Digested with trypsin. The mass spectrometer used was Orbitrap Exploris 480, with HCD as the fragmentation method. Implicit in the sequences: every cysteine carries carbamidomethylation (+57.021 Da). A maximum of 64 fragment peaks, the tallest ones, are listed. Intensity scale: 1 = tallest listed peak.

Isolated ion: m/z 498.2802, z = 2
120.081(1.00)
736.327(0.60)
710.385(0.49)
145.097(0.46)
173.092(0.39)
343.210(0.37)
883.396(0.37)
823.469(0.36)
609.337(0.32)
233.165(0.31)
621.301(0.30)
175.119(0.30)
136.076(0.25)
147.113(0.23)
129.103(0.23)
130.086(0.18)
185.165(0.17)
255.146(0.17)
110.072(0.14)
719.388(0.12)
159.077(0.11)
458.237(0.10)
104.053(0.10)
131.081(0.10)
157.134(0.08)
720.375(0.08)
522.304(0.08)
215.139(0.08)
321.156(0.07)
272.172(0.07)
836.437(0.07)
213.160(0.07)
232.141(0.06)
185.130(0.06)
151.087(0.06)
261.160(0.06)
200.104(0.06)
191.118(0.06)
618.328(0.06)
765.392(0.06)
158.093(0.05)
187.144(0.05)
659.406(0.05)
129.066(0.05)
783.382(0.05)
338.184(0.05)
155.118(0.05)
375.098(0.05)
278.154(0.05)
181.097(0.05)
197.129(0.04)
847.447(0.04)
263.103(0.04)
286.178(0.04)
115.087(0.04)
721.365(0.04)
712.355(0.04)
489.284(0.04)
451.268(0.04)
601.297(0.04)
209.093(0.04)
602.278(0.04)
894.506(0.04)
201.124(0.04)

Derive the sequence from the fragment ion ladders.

The precursor m/z of 498.2802 at charge 2+ translates to a neutral mass of 994.546 Da.

y ladder, read from the C-terminal end, beginning with water plus a proton (19.018):
y1 175.119: +156.101 = R
y2 338.184: +163.065 = Y
y3 451.268: +113.084 = L/I
y4 522.304: +71.036 = A
y5 609.337: +87.033 = S
y6 710.385: +101.048 = T
y7 823.469: +113.084 = L/I
y8 894.506: +71.037 = A
Subtract the last y ion from the whole peptide (MH+): 101.05 = T

b series, read from the N-terminus, starting from a proton (1.007):
b2 173.092: +172.085 = possibly A + T
b3 286.178: +113.086 = L/I

The peptide in the match is TALTSAIYR, at 994.545 Da by calculation. These steps cannot tell L from I.

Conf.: 99%
Matched peaks: 710.385 [y6]; 145.097 [a2]; 173.092 [b2]; 823.469 [y7]; 609.337 [y5]; 175.119 [y1]; 136.076 [imm Y]; 522.304 [y4]; 321.156 [y2-NH3]; 158.093 [y1-NH3]; 338.184 [y2]; 286.178 [b3]; 451.268 [y3]; 894.506 [y8]